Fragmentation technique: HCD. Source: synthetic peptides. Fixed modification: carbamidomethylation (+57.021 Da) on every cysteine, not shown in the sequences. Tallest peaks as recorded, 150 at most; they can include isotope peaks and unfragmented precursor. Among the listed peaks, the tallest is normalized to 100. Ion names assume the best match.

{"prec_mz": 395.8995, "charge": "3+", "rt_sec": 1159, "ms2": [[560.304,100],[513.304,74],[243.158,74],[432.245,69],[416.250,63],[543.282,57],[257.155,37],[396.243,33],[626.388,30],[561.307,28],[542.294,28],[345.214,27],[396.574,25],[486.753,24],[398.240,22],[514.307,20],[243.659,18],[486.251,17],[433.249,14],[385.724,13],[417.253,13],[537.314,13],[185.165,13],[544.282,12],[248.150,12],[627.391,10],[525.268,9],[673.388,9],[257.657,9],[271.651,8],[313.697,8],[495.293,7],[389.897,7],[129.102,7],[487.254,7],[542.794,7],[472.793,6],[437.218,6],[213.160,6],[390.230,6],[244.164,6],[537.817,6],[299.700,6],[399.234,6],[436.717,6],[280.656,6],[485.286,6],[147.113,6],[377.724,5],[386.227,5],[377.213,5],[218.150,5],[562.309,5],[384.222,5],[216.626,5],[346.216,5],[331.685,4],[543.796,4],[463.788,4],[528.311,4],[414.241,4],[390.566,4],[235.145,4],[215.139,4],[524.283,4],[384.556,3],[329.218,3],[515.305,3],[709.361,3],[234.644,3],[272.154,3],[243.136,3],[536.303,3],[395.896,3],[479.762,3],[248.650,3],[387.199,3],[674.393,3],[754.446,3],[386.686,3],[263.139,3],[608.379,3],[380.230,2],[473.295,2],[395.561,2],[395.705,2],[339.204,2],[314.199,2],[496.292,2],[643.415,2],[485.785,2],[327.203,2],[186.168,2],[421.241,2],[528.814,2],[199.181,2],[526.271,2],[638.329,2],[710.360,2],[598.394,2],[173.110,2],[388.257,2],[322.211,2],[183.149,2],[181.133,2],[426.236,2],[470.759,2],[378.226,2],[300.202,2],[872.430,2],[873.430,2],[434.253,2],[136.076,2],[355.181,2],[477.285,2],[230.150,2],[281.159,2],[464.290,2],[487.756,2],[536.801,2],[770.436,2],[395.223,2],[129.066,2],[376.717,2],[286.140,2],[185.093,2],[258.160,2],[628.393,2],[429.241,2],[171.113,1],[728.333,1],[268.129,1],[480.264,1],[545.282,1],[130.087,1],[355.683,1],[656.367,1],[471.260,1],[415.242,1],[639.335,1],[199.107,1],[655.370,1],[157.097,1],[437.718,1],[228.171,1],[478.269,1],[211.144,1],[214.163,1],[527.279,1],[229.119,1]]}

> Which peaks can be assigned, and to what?
147.11 y_1
345.21 y_3
173.11 y_3^2
432.25 y_4
216.63 y_4^2
560.30 y_5
280.66 y_5^2
673.39 y_6
770.44 y_7
385.72 y_7^2
429.24 y_8^2
479.76 y_9^2
228.17 b_2
329.22 b_3
416.25 b_4
513.30 b_5
257.16 b_5^2
626.39 b_6
313.70 b_6^2
754.45 b_7
377.72 b_7^2
421.24 b_8^2
129.10 y_1-H2O
130.09 y_1-NH3
230.15 y_2-H2O
327.20 y_3-H2O
542.29 y_5-H2O
543.28 y_5-NH3
271.65 y_5-H2O^2
656.37 y_6-NH3
376.72 y_7-H2O^2
377.21 y_7-NH3^2
470.76 y_9-H2O^2
211.14 b_2-NH3
398.24 b_4-H2O
495.29 b_5-H2O
248.15 b_5-H2O^2
608.38 b_6-H2O
388.26 a_4
598.39 a_6
389.90 precursor-H2O^3
157.10 SP-CO internal
171.11 PT-CO internal
185.09 SP internal
199.11 PT internal
268.13 TSP-H2O internal
286.14 TSP internal
339.20 PLQ internal
426.24 SPLQ internal
248.65 b_5-H2O^2 13C
257.66 b_5^2 13C
258.16 b_5^2 13C2
272.15 y_5-H2O^2 13C
281.16 y_5^2 13C
314.20 b_6^2 13C
346.22 y_3 13C
378.23 b_7^2 13C
386.23 y_7^2 13C
390.23 precursor-H2O^3 13C
390.57 precursor-H2O^3 13C2
417.25 b_4 13C
433.25 y_4 13C
434.25 y_4 13C2
471.26 y_9-H2O^2 13C
480.26 y_9^2 13C
496.29 b_5-H2O 13C
514.31 b_5 13C
544.28 y_5-NH3 13C
545.28 y_5-NH3 13C2
561.31 y_5 13C
562.31 y_5 13C2
627.39 b_6 13C
628.39 b_6 13C2
674.39 y_6 13C

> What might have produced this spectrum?
  KVTSPLQSPTK, probability 99%

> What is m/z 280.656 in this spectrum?
The ion y_5^2 gives the peak at m/z 280.656; it corresponds to the last 5 residues (QSPTK), charge 2+.